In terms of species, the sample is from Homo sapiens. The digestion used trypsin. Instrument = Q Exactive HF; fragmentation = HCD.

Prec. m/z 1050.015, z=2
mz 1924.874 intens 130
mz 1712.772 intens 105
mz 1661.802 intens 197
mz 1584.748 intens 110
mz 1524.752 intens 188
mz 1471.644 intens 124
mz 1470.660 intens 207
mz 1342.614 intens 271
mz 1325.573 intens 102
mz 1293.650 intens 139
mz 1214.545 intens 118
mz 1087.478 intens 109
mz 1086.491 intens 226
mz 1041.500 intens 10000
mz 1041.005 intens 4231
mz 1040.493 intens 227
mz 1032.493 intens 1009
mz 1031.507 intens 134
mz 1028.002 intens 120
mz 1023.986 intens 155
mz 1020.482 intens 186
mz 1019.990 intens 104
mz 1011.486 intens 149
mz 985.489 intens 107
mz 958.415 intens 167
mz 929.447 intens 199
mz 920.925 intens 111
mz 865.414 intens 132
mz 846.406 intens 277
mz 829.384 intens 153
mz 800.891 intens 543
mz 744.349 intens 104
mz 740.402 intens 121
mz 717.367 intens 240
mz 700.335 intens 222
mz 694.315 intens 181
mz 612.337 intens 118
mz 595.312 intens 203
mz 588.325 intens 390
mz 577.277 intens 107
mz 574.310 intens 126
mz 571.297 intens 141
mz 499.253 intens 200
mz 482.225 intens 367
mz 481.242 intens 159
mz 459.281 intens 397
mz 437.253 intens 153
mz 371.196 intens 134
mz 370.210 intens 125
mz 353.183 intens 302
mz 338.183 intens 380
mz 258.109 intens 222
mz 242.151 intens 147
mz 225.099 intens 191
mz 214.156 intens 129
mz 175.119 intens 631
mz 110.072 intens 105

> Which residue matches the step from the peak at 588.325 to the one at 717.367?
Observed 129.042, residue mass 129.043, matched to glutamate (E).

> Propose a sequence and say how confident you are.
QLQELQQQQEEEERQR, very high, 99%

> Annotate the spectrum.
ion	m/z
y1	175.12
y3	459.28
y4	588.33
y5	717.37
y6	846.41
y11²⁺	744.35
y12²⁺	800.89
y13²⁺	865.41
y14²⁺	929.45
b2	242.15
b3	370.21
b4	499.25
b5	612.34
b6	740.40
y4-NH3	571.30
y5-NH3	700.34
y6-NH3	829.38
y8-NH3	1086.49
y9-NH3	1214.55
y10-NH3	1342.61
y11-NH3	1470.66
y14-NH3²⁺	920.93
b3-NH3	353.18
b4-H2O	481.24
b4-NH3	482.23
b5-NH3	595.31
a2	214.16
prec-H2O²⁺	1041.01
prec-NH3²⁺	1041.50
int QE	258.11
int LQE	371.20

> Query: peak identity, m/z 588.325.
The peak at m/z 588.325 comes from y4, that is, the last 4 residues (ERQR), charge 1+.